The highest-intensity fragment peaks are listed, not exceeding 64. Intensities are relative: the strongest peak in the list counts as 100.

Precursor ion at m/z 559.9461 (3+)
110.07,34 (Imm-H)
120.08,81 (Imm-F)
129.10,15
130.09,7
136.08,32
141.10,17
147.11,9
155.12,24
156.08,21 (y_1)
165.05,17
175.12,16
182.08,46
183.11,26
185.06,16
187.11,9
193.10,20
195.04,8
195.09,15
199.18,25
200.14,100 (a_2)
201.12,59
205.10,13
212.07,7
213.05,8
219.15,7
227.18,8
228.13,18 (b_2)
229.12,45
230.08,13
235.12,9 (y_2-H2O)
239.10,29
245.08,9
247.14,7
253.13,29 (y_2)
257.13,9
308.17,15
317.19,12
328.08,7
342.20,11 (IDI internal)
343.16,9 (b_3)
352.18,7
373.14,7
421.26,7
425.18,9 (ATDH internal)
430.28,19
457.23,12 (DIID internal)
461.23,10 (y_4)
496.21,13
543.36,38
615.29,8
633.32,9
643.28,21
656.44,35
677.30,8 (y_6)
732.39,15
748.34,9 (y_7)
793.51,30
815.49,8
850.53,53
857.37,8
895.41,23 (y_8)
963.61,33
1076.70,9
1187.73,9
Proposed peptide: NIDIIDVFATDHAPH (0.95)
PTMs: none | Mass error: +0.4 ppm | Backbone bonds with an ion: 8 of 14

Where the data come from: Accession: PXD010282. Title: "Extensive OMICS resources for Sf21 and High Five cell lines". The study covers Spodoptera frugiperda and Trichoplusia ni. Conditions of this sample: strain: Sf21; material: cells; extract: tryptic peptides, high pH reversed-phase prefractionated; method: MaxQuant Andromeda peak list, HCD FTMS. Cleavage enzyme: trypsin. Note that fragments of known charge are reported as if singly charged.